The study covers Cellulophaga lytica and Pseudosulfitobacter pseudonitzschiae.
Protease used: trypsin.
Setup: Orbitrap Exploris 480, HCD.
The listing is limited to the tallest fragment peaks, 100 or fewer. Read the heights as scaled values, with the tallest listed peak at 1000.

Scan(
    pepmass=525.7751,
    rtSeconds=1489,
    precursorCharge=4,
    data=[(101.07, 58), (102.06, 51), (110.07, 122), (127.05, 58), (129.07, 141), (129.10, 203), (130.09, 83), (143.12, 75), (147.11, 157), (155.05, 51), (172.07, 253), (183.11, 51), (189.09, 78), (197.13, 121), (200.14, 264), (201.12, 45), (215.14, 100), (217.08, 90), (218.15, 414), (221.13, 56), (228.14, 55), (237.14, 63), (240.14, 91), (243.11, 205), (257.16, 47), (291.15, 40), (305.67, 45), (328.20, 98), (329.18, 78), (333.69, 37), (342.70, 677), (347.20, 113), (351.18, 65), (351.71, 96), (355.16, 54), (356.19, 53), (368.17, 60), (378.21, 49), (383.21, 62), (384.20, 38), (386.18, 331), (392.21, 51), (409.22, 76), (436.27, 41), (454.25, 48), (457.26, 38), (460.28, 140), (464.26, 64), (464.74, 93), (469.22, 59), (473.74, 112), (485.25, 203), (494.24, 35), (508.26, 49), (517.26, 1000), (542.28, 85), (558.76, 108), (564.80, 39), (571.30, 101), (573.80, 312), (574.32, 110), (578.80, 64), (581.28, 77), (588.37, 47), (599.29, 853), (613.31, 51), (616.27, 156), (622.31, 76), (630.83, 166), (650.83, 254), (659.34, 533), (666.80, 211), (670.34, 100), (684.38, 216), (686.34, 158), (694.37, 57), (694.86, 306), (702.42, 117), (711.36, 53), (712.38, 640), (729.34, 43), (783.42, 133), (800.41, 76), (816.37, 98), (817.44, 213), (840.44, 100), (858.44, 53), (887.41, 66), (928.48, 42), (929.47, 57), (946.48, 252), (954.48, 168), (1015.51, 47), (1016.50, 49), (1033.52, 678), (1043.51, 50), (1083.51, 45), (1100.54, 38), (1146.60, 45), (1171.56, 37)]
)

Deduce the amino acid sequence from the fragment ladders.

Precursor m/z = 525.7751, charge = 4+, neutral mass = 2099.071 Da.

The y ions, taken from the C-terminus, build up from water plus a proton (19.018):
y1 147.11: +128.09 = K
y2 218.15: +71.04 = A
y3 347.20: +129.05 = E
y4 460.28: +113.08 = L/I
y5 588.37: +128.09 = K
y6 702.42: +114.05 = N
y7 817.44: +115.02 = D
y8 946.48: +129.04 = E
y9 1033.52: +87.04 = S
y10 1146.60: +113.08 = L/I
Remainder from the last y ion to MH+: 953.48 = a gap (residues unknown)

b-ion ladder, read starting at the N-terminus, from a single proton (1.007):
b 386.18: +385.17 = a gap (residues unknown)
b 485.25: +99.07 = V
b 599.29: +114.04 = a mass that would fit N, or G + G
b 712.38: +113.09 = L/I
b 783.42: +71.04 = A
b 840.44: +57.02 = G
b 954.48: +114.04 = N

That gives [gap 385.17]V[gap 114.04]LAGNLSEDNKLEAK; these steps do not settle the rest. L stands for leucine or isoleucine, which have the same mass.

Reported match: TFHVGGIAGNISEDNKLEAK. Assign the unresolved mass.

385.17 Da is TFH, whose residues add up to 385.175.
114.04 Da is GG, whose residues add up to 114.043.
Total: 2099.065 Da calculated, 2099.071 Da from the precursor.

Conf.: confident
What each peak is:
* 101.07 = int AG-CO
* 102.06 = Imm-E
* 110.07 = Imm-H
* 129.07 = int AG
* 129.10 = y(1)-H2O
* 130.09 = y(1)-NH3
* 147.11 = y(1)
* 172.07 = int GN
* 189.09 = int SE-CO
* 200.14 = y(2)-H2O
* 201.12 = y(2)-NH3
* 217.08 = int SE
* 218.15 = y(2)
* 221.13 = a(2)
* 228.14 = int NI
* 237.14 = int HV
* 243.11 = int AGN
* 291.15 = b(6)-H2O++
* 329.18 = y(3)-H2O
* 347.20 = y(3)
* 351.18 = int HVGG
* 351.71 = y(6)++
* 356.19 = int IAGN
* 368.17 = b(3)-H2O
* 383.21 = b(8)-H2O++
* 384.20 = int FHV
* 386.18 = b(3)
* 392.21 = b(8)++
* 409.22 = y(7)++
* 457.26 = a(4)
* 460.28 = y(4)
* 464.74 = y(8)-H2O++
* 473.74 = y(8)++
* 485.25 = b(4)
* 508.26 = y(9)-H2O++
* 517.26 = y(9)++
* 564.80 = y(10)-H2O++
* 571.30 = a(6)
* 573.80 = y(10)++
* 581.28 = b(6)-H2O
* 588.37 = y(5)
* 599.29 = b(6)
* 622.31 = y(11)-NH3++
* 630.83 = y(11)++
* 650.83 = y(12)-NH3++
* 659.34 = y(12)++
* 684.38 = a(7)
* 686.34 = y(13)-NH3++
* 694.37 = b(7)-H2O
* 694.86 = y(13)++
* 702.42 = y(6)
* 712.38 = b(7)
* 783.42 = b(8)
* 817.44 = y(7)
* 840.44 = b(9)
* 928.48 = y(8)-H2O
* 929.47 = y(8)-NH3
* 946.48 = y(8)
* 954.48 = b(10)
* 1015.51 = y(9)-H2O
* 1033.52 = y(9)
* 1146.60 = y(10)